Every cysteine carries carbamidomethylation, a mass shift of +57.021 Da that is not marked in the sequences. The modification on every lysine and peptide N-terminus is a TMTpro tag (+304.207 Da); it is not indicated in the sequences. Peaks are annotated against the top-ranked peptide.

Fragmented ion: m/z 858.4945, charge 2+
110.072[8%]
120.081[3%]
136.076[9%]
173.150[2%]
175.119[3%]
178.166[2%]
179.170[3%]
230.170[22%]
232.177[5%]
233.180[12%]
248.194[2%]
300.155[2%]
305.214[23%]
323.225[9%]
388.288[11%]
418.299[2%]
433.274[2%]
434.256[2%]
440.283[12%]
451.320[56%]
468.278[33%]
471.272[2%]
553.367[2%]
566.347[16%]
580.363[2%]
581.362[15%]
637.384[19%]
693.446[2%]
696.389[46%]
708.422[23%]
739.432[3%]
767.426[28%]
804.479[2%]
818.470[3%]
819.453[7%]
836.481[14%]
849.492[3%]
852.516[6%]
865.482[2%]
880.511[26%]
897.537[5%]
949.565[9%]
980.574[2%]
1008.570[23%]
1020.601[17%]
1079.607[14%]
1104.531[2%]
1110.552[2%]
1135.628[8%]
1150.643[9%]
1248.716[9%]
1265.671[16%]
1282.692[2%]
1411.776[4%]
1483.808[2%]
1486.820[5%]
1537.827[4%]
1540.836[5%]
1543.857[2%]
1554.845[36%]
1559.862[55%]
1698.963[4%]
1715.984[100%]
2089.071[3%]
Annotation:
  1715.98 p
  451.32 y1
  696.39 b3
  468.28 b1
  767.43 b4
  880.51 b5
  708.42 y4
  1008.57 b6
  305.21 tag ion
  637.38 y3
  1020.60 y7
  566.35 y2
  1265.67 b9
  581.36 b2
  1079.61 b7
  836.48 y5
  440.28 a1
  1150.64 b8
  136.08 immonium Y
  949.57 y6
  1248.72 y9
  1135.63 y8
  819.45 y5-NH3
  852.52 a5
  739.43 a4
  818.47 y5-H2O
  849.49 p-H2O^2
  980.57 a6
  553.37 a2
  300.16 int. LDA
Peptide matches:
1. YLDALQAADK	99%
Modifications: only the fixed ones | Theoretical neutral mass: 1714.9751 Da | Mass error: -0.4 ppm | Matched intensity: 71% | Protein match: Beta-catenin-like protein 1 (LOC103066220, A0A9F5MVD5) | Organism: Python bivittatus | Order not shown by the fragments: none

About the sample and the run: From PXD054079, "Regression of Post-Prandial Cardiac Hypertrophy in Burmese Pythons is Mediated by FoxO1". Sample species: Python bivittatus. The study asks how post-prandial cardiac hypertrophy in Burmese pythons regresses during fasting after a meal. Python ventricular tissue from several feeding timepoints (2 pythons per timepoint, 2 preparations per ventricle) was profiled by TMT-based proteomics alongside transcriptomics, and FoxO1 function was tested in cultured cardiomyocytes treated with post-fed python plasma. Recorded for this sample: material: heart ventricle tissue; mixed: pooled feeding timepoints (TMT multiplex). Proteolysis: trypsin. MS instrument: Q Exactive HF-X. Charge deconvolution was applied to those fragments whose charge was readable.